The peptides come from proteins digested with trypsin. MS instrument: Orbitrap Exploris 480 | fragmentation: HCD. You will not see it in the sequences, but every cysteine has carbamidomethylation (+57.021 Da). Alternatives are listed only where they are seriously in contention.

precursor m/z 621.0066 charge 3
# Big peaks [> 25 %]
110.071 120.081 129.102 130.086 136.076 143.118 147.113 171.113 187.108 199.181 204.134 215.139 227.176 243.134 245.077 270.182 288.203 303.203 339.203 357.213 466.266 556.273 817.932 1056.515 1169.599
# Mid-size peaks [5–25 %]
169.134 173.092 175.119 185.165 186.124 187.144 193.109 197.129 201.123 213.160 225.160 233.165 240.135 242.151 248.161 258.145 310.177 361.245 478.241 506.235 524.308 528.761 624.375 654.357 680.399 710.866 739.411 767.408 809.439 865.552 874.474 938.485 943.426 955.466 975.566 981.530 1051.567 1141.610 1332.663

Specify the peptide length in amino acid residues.
It contains 19 residues.

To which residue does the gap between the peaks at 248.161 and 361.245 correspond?
The residue matching the gap of 113.084 is leucine or isoleucine (L/I), residue mass 113.084.

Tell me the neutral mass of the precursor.
1859.998 Da, found by subtracting 1.00728 from the m/z and multiplying the difference by 3.

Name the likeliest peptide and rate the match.
VAVIGGGNAALEEGVYLTK, 99%

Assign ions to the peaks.
y1-H2O = 129.102, imm Y = 136.076, y1 = 147.113, b2 = 171.113, a2 = 143.118, y1-NH3 = 130.086, b3 = 270.182, y8 = 938.485, y6 = 680.399, y7 = 809.439, y4 = 524.308, y9 = 1051.567, y2 = 248.161, b9 = 739.411, y3 = 361.245

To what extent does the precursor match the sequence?
Theoretical m/z = 621.0070, thus error = -0.7 ppm.

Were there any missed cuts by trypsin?
Missed sites: 0.